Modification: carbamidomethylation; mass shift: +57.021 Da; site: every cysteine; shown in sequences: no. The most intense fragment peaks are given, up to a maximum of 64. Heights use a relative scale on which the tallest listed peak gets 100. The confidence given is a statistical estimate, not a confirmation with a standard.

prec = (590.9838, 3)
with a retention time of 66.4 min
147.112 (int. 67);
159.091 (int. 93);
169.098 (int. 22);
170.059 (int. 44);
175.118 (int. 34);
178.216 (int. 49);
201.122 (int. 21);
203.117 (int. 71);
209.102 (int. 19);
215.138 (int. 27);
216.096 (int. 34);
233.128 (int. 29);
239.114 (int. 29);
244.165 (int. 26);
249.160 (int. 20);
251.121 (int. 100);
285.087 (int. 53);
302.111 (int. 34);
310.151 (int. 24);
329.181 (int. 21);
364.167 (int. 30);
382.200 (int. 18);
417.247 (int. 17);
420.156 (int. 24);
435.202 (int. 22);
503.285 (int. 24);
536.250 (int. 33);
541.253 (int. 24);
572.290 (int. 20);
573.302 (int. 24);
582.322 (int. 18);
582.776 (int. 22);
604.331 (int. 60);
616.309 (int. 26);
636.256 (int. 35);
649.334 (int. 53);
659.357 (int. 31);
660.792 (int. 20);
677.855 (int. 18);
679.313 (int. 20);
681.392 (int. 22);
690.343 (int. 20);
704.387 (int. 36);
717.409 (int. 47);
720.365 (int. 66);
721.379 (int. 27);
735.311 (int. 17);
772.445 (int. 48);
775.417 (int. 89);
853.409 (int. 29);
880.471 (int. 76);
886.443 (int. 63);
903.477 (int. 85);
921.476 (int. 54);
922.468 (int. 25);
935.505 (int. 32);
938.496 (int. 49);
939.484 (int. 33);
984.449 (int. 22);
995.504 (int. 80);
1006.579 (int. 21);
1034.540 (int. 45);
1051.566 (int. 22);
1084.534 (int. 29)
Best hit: GDVKPLAEQIAITAGCK - 0.99
Molecular formula: C76H131N21O25S; Explained intensity: 22%; Backbone bonds with an ion: 8 of 16; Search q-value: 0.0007; Source protein: Liver carboxylesterase 1 (CES1, P23141); Position in protein: 259-275; Precursor neutral mass: 1769.930 Da
Assigned peaks: 147.112 (y1 +K) | 364.167 (y3 +GC) | 435.202 (y4 +A) | 536.250 (y5 +T) | 649.334 (y6 +I) | 720.365 (y7 +A) | 681.392 (b7) | 938.496 (b9 +EQ) | 1051.566 (b10 +I) | 704.387 (b14++) | 572.290 (y11-H2O++) | 677.855 (y13-NH3++) | 921.476 (b9-NH3) | 1034.540 (b10-NH3)

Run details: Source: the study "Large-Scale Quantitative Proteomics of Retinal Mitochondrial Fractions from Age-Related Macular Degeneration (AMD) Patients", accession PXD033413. Taxon: Homo sapiens. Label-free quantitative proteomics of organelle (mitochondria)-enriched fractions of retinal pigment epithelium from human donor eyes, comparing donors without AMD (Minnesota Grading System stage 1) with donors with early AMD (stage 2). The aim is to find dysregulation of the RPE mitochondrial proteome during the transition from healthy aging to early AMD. The sample: material: retinal pigment epithelium, organelle-enriched fraction; clinical group: early AMD (Minnesota Grading System stage 2). The enzyme used for digestion was trypsin. MS/MS acquired on Orbitrap Fusion Lumos.